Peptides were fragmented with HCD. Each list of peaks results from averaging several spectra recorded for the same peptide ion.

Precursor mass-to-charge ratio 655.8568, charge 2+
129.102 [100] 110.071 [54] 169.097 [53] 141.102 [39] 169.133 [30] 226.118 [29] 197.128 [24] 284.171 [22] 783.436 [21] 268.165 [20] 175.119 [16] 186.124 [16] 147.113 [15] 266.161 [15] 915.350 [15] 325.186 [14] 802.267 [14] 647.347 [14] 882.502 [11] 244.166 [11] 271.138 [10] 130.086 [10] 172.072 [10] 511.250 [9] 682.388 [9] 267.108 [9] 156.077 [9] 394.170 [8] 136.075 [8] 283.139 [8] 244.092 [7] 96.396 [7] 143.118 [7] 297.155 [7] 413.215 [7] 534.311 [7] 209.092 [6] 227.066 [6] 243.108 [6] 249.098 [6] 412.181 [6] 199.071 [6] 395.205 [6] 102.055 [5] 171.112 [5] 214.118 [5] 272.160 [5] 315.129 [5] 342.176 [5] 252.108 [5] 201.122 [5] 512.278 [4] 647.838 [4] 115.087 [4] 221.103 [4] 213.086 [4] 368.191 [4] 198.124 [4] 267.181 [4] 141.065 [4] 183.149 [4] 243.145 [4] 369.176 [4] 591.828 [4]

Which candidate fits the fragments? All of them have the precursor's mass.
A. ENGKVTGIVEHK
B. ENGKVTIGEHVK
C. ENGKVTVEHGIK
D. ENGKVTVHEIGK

Option A, ENGKVTGIVEHK.

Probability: 98%
Peak identities: a1 = 102.055; immonium H = 110.071; y1-H2O = 129.102; y1-NH3 = 130.086; y1 = 147.113; b2-NH3 = 227.066; b2 = 244.092; y2-H2O = 266.161; int(TGI) = 272.160; y2 = 284.171; y3-H2O = 395.205; b4-NH3 = 412.181; y3 = 413.215; b5-NH3 = 511.250; y4 = 512.278; y10²⁺ = 534.311; p-NH3²⁺ = 647.347; p-NH3²⁺+i = 647.838; y6 = 682.388; y7 = 783.436; y8 = 882.502